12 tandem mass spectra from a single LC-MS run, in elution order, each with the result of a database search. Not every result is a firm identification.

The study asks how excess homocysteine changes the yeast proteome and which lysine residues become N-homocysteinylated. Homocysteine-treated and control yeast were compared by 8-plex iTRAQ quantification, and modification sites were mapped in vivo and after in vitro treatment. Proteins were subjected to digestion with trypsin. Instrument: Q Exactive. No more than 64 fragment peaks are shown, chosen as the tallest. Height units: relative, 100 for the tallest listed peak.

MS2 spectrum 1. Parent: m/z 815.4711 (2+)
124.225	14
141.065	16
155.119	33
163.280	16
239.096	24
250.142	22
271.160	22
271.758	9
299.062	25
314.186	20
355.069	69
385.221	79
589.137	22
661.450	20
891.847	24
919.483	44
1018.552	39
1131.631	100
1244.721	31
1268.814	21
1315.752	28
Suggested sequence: AK(gg)AIIVLSTSGTTPR at M+1
Confidence: 90%
Peak assignments:
| m/z | ion |
|---|---|
| 314.186 | b2 |
| 385.221 | b3 |
| 919.483 | y9 |
| 1018.552 | y10 |
| 1131.631 | y11 |
| 1244.721 | y12 |
| 1315.752 | y13 |

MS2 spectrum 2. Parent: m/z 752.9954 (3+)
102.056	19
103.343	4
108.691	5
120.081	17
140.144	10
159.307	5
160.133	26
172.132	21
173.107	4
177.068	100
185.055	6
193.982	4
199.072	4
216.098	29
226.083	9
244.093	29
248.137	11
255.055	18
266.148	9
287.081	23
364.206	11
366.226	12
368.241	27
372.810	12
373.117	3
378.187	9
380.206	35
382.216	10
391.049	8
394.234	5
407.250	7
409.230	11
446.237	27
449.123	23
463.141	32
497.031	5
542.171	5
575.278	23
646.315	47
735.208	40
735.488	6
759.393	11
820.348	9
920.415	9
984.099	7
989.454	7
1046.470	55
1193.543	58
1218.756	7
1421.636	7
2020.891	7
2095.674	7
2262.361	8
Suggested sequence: NEEGEDFK(gg)FGDDIAEAAER at M+1
Confidence: 90%
Peak assignments:
| m/z | ion |
|---|---|
| 102.056 | imm(E) |
| 120.081 | imm(F) |
| 216.098 | a2 |
| 226.083 | b2-H2O |
| 244.093 | b2 |
| 380.206 | y7++ |
| 446.237 | y4 |
| 542.171 | b5-NH3 |
| 575.278 | y5 |
| 646.315 | y6 |
| 759.393 | y7 |
| 989.454 | y9 |
| 1046.470 | y10 |
| 1193.543 | y11 |

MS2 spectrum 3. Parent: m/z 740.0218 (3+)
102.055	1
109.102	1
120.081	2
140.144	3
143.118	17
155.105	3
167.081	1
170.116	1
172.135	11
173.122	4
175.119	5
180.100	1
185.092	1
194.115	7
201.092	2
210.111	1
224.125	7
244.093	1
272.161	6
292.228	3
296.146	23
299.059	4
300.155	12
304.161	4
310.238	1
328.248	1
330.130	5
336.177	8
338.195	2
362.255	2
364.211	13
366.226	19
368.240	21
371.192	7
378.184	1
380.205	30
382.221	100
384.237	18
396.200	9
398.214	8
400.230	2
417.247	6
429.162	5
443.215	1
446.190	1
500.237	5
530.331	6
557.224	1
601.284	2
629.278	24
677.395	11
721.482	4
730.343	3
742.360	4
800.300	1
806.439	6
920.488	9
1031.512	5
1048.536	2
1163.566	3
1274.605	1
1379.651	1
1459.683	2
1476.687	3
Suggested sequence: (cam)-LEAEEIPSEDQNEFLLER
Confidence: 70%
Peak assignments:
| m/z | ion |
|---|---|
| 102.055 | imm(E) |
| 120.081 | imm(F) |
| 143.118 | a1 |
| 175.119 | y1 |
| 272.161 | a2 |
| 300.155 | b2 |
| 304.161 | y2 |
| 330.130 | internal-EAE |
| 371.192 | b3 |
| 417.247 | y3 |
| 429.162 | internal-PSED |
| 443.215 | internal-AEEI |
| 500.237 | b4 |
| 530.331 | y4 |
| 557.224 | internal-PSEDQ |
| 601.284 | a5 |
| 629.278 | b5 |
| 677.395 | y5 |
| 730.343 | y12-NH3++ |
| 742.360 | b6 |
| 806.439 | y6 |
| 920.488 | y7 |
| 1031.512 | y8-NH3 |
| 1048.536 | y8 |
| 1163.566 | y9 |
| 1274.605 | y10-H2O |
| 1379.651 | y11 |
| 1459.683 | y12-NH3 |
| 1476.687 | y12 |

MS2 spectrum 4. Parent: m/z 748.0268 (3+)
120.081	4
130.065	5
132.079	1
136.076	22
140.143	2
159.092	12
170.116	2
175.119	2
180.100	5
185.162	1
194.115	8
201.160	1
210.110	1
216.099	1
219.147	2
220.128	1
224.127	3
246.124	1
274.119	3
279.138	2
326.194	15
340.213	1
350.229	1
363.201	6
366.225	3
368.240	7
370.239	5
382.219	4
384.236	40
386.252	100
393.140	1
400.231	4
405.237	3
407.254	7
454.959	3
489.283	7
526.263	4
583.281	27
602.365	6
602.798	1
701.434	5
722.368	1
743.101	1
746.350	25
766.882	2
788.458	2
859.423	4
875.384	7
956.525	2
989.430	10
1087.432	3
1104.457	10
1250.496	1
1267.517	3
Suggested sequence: FVK(gg)LVSWYDNEYGYSTR at M+1
Confidence: 99%
Peak assignments:
| m/z | ion |
|---|---|
| 120.081 | imm(F) |
| 136.076 | imm(Y) |
| 159.092 | imm(W) |
| 175.119 | y1 |
| 219.147 | a2 |
| 363.201 | y3 |
| 393.140 | internal-YDN |
| 489.283 | b3 |
| 526.263 | y4 |
| 583.281 | y5 |
| 602.365 | b4 |
| 701.434 | b5 |
| 746.350 | y6 |
| 788.458 | b6 |
| 875.384 | y7 |
| 956.525 | b7-H2O |
| 989.430 | y8 |
| 1087.432 | y9-NH3 |
| 1104.457 | y9 |
| 1250.496 | y10-NH3 |
| 1267.517 | y10 |

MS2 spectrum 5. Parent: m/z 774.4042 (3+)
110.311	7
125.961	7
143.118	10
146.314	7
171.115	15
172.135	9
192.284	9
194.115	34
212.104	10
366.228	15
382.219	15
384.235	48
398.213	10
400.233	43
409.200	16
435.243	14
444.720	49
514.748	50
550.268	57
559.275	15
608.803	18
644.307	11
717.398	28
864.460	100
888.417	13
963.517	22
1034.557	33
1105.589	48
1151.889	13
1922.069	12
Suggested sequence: PTSTTETVAASAVAAVFEQK(gg)AK
Confidence: 55%
Alternatives: PTSTTETVAASAVAAVFEQKAK(gg) (prob. 30%)
The site of the modification is ambiguous.
Peak assignments, taking the likeliest candidate:
| m/z | ion |
|---|---|
| 171.115 | a2 |
| 717.398 | y5 |
| 864.460 | y6 |
| 888.417 | b9 |
| 963.517 | y7 |
| 1034.557 | y8 |
| 1105.589 | y9 |

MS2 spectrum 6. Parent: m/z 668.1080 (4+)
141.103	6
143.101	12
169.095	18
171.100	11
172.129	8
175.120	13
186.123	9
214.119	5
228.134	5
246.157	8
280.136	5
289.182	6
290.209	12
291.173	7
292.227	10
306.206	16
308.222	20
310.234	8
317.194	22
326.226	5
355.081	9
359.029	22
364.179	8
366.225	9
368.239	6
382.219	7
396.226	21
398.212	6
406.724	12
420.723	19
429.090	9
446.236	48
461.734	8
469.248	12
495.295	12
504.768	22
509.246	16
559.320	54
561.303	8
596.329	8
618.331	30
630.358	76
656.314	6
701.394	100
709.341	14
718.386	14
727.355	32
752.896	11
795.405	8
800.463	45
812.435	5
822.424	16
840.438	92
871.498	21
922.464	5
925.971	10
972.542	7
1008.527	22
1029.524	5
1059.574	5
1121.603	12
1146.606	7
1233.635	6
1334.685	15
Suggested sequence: EHK(gg)FAIPAINVTSSSTAVAALEAAR at M+1
Confidence: 99%
Peak assignments:
| m/z | ion |
|---|---|
| 141.103 | internal-PA-CO |
| 169.095 | internal-PA |
| 175.120 | y1 |
| 186.123 | internal-NV-CO |
| 214.119 | internal-NV |
| 228.134 | internal-IN |
| 246.157 | y2 |
| 317.194 | y3 |
| 364.179 | b5++ |
| 396.226 | internal-PAIN |
| 420.723 | b6++ |
| 446.236 | y4 |
| 469.248 | b7++ |
| 495.295 | internal-PAINV |
| 504.768 | b8++ |
| 509.246 | b3 |
| 559.320 | y5 |
| 561.303 | b9++ |
| 618.331 | b10++ |
| 630.358 | y6 |
| 656.314 | b4 |
| 701.394 | y7 |
| 709.341 | b5-H2O |
| 718.386 | b12++ |
| 727.355 | b5 |
| 752.896 | b13-H2O++ |
| 800.463 | y8 |
| 822.424 | b6-H2O |
| 840.438 | b6 |
| 871.498 | y9 |
| 925.971 | b17-H2O++ |
| 972.542 | y10 |
| 1008.527 | b8 |
| 1059.574 | y11 |
| 1121.603 | b9 |
| 1146.606 | y12 |
| 1233.635 | y13 |
| 1334.685 | y14 |

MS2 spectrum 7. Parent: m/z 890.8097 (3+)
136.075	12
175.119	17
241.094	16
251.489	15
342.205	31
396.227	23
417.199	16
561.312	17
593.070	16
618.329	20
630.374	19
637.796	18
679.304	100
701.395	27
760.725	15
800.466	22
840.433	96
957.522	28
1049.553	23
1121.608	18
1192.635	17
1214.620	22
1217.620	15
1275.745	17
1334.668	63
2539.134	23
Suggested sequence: EHK(gg)FAIPAINVTSSSTAVAALEAAR at M+2
Confidence: 90%
Peak assignments:
| m/z | ion |
|---|---|
| 175.119 | y1 |
| 396.227 | internal-PAIN |
| 561.312 | b9++ |
| 618.329 | b10++ |
| 701.395 | y7 |
| 800.466 | y8 |
| 840.433 | b6 |
| 1121.608 | b9 |
| 1192.635 | y23-H2O++ |

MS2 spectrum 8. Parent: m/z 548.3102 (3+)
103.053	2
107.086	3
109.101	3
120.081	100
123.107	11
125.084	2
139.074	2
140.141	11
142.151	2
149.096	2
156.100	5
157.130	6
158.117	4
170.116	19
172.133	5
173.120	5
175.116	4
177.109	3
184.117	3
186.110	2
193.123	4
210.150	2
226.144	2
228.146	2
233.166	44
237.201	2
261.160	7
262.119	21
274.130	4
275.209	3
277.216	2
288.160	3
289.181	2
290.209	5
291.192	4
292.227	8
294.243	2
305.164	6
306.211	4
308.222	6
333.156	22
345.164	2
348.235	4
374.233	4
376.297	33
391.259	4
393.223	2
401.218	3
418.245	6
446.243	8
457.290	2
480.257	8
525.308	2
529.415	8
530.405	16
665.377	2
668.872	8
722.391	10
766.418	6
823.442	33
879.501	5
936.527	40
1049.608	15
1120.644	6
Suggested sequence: FLGGFAIITK(gg)SFAR at M+1
Confidence: 99%
Peak assignments:
| m/z | ion |
|---|---|
| 120.081 | imm(F) |
| 175.116 | y1 |
| 228.146 | y2-H2O |
| 233.166 | a2 |
| 261.160 | b2 |
| 262.119 | internal-GGF |
| 333.156 | internal-GGFA |
| 393.223 | y3 |
| 480.257 | y4 |
| 525.308 | y8++ |
| 722.391 | y5 |
| 823.442 | y6 |
| 936.527 | y7 |
| 1049.608 | y8 |
| 1120.644 | y9 |

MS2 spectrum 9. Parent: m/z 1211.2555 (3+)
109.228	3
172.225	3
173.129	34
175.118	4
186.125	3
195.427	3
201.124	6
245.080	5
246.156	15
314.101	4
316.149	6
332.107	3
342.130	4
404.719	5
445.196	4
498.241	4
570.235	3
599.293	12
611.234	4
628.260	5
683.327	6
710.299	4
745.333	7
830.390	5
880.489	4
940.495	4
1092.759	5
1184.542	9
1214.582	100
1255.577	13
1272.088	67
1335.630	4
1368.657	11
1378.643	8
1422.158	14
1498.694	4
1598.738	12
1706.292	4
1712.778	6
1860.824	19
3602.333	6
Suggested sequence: NVKTVDESNVDPDELLFDTELADEDLLTHDAR at M+3
Confidence: 85%
Peak assignments:
| m/z | ion |
|---|---|
| 173.129 | internal-TV-CO |
| 175.118 | y1 |
| 186.125 | a2 |
| 201.124 | internal-TV |
| 246.156 | y2 |
| 316.149 | internal-TVD |
| 332.107 | internal-DES |
| 342.130 | internal-PDE |
| 404.719 | y7-NH3++ |
| 498.241 | y4 |
| 599.293 | y5 |
| 940.495 | y8 |
| 1184.542 | y10 |
| 1214.582 | y21++ |
| 1255.577 | y11 |
| 1272.088 | y22++ |
| 1368.657 | y12 |
| 1378.643 | y24++ |
| 1422.158 | y25++ |
| 1598.738 | y14 |
| 1860.824 | y16 |

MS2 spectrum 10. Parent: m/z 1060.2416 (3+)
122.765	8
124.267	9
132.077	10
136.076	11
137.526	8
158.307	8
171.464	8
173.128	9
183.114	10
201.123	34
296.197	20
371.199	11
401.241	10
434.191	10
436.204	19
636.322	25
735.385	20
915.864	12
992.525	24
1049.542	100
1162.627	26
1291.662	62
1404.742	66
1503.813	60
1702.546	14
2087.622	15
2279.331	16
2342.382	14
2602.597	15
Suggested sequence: VTISGSGNVAQYAALK(gg)VIELGGTVVSLSDSK at M+1
Confidence: 90%
Peak assignments:
| m/z | ion |
|---|---|
| 136.076 | imm(Y) |
| 173.128 | a2 |
| 183.114 | b2-H2O |
| 201.123 | b2 |
| 296.197 | b3-H2O |
| 401.241 | b4 |
| 436.204 | y4 |
| 636.322 | y6 |
| 735.385 | y7 |
| 992.525 | y10 |
| 1049.542 | y11 |
| 1162.627 | y12 |
| 1291.662 | y13 |
| 1404.742 | y14 |
| 1503.813 | y15 |

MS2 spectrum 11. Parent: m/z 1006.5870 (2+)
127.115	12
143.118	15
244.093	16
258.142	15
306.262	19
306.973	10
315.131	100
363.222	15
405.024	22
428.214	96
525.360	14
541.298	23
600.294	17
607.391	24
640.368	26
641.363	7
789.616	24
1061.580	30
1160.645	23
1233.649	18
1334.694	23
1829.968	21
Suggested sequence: (cam)-GEALLVVLVSSVTEANIIK
Confidence: 40%
Peak assignments:
| m/z | ion |
|---|---|
| 244.093 | b2 |
| 315.131 | b3 |
| 428.214 | b4 |
| 541.298 | b5 |
| 640.368 | b6 |
| 1061.580 | y10 |
| 1160.645 | y11 |

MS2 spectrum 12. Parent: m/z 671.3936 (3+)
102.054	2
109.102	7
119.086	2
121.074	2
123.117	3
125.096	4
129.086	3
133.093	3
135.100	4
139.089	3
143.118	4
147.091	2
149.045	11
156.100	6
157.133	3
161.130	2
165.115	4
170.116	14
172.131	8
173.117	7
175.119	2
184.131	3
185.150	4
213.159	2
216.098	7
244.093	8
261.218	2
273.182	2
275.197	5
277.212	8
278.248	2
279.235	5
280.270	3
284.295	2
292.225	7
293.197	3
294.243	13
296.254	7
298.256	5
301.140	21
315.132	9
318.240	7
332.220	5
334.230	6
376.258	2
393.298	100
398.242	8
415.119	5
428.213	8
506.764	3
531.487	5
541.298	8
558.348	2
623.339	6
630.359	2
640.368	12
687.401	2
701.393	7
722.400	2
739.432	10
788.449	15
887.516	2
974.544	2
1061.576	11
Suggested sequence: (cam)-GEALLVVLVSSVTEANIIK
Confidence: 70%
Peak assignments:
| m/z | ion |
|---|---|
| 102.054 | imm(E) |
| 216.098 | a2 |
| 244.093 | b2 |
| 315.132 | b3 |
| 428.213 | b4 |
| 541.298 | b5 |
| 640.368 | b6 |
| 687.401 | y6 |
| 739.432 | b7 |
| 788.449 | y7 |
| 887.516 | y8 |
| 974.544 | y9 |
| 1061.576 | y10 |